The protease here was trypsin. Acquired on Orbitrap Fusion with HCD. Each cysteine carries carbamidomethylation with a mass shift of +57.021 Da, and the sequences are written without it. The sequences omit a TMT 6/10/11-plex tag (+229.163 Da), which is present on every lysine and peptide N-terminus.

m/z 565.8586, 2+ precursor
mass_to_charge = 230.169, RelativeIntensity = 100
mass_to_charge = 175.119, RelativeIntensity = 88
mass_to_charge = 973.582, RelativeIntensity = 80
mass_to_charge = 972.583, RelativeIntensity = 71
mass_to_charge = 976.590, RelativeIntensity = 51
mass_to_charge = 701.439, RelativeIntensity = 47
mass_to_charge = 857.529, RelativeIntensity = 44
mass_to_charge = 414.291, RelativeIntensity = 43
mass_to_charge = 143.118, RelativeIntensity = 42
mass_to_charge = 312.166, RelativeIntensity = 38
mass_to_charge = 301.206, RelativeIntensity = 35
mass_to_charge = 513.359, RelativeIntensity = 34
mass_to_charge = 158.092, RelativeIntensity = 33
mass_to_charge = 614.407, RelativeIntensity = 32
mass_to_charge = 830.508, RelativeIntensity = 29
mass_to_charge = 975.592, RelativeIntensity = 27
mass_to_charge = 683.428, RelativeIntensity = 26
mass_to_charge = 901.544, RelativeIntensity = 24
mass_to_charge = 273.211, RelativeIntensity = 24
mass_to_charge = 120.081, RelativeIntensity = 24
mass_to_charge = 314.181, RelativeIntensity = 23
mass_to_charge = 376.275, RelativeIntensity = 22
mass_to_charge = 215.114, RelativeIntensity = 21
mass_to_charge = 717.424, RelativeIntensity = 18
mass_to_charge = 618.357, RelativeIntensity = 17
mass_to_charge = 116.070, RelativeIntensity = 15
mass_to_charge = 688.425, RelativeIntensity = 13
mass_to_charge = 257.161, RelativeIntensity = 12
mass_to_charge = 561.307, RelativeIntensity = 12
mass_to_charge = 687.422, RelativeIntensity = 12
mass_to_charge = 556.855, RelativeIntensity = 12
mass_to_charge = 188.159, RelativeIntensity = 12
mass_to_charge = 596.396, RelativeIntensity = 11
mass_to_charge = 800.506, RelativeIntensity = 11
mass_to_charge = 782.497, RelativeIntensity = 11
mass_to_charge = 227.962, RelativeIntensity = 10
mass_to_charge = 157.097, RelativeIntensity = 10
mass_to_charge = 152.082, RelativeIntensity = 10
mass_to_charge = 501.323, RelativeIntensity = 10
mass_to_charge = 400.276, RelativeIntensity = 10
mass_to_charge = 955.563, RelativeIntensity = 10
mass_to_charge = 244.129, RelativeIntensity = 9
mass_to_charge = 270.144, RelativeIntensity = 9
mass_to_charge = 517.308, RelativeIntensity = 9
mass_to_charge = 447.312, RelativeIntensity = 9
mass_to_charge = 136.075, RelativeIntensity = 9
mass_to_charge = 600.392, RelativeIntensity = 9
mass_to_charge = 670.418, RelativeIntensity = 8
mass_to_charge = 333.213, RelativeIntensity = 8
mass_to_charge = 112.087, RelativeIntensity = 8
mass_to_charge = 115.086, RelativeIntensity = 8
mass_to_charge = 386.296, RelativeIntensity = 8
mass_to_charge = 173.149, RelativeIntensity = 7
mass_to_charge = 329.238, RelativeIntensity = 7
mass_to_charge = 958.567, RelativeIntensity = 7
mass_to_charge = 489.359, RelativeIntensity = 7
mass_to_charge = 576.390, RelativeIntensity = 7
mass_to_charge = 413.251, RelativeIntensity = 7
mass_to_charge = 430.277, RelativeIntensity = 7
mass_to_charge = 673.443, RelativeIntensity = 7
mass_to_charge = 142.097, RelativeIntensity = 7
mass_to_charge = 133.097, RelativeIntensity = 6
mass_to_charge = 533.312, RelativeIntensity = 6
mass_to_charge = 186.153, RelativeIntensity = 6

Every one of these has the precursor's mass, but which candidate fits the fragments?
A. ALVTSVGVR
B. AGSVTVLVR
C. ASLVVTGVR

A, ALVTSVGVR.

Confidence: 0.99
Peaks accounted for:
| m/z | ion |
|---|---|
| 112.087 | imm R-NH3 |
| 157.097 | VG internal |
| 158.092 | y1-NH3 |
| 175.119 | y1 |
| 230.169 | intact tag |
| 244.129 | SVG internal |
| 257.161 | y2-NH3 |
| 273.211 | a1 |
| 301.206 | b1 |
| 314.181 | y3-NH3 |
| 386.296 | a2 |
| 413.251 | y4-NH3 |
| 414.291 | b2 |
| 430.277 | y4 |
| 513.359 | b3 |
| 517.308 | y5 |
| 556.855 | parent-H2O^2 |
| 596.396 | b4-H2O |
| 614.407 | b4 |
| 618.357 | y6 |
| 673.443 | a5 |
| 683.428 | b5-H2O |
| 701.439 | b5 |
| 717.424 | y7 |
| 782.497 | b6-H2O |
| 800.506 | b6 |
| 830.508 | y8 |
| 857.529 | b7 |